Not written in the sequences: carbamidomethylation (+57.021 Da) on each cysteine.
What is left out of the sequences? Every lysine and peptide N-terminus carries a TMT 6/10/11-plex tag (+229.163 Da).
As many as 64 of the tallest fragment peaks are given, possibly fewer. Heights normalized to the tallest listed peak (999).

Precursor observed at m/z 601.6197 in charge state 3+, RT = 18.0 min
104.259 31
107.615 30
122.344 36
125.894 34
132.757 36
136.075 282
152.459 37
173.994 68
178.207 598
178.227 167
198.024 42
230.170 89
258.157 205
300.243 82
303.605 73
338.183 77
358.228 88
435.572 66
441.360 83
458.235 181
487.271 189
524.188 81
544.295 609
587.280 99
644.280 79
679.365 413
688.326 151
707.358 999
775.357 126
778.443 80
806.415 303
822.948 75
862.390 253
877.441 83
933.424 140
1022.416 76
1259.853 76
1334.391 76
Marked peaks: immonium Y at 136.075, intact tag at 230.170, y2-CH4SO at 258.157, b1 at 358.228, y4-CH4SO at 458.235, b2 at 487.271, b3 at 544.295, y5-CH4SO at 587.280, a4 at 679.365, y6-CH4SO at 688.326, b4 at 707.358, y7-CH4SO at 775.357, b5 at 806.415, y8-CH4SO at 862.390, y9-CH4SO at 933.424
Ranking:
1. QEGYVASSTEAEM(ox)R [90%]
Mods: oxidation on M13
Molecular formula: C71[13C]4H120N19[15N]O29S
Calculated mass: 1801.8355 Da
Error: +1.0 ppm
Explained intensity: 66%
Bonds covered: 5 of 13
Protein: Titin (Ttn, A2ASS6)
Taxon: Mus musculus
Observed mass: 1801.837 Da
Residues the ladder does not order: A6-R14

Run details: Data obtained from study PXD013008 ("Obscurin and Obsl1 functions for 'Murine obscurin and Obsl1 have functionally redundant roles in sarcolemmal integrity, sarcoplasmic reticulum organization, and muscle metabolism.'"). Species of origin: Mus musculus. Sample details: run type: fraction series; material: tibialis anterior muscle. The proteins were cleaved with trypsin. The instrument was LTQ Orbitrap Elite, and the fragmentation method was HCD.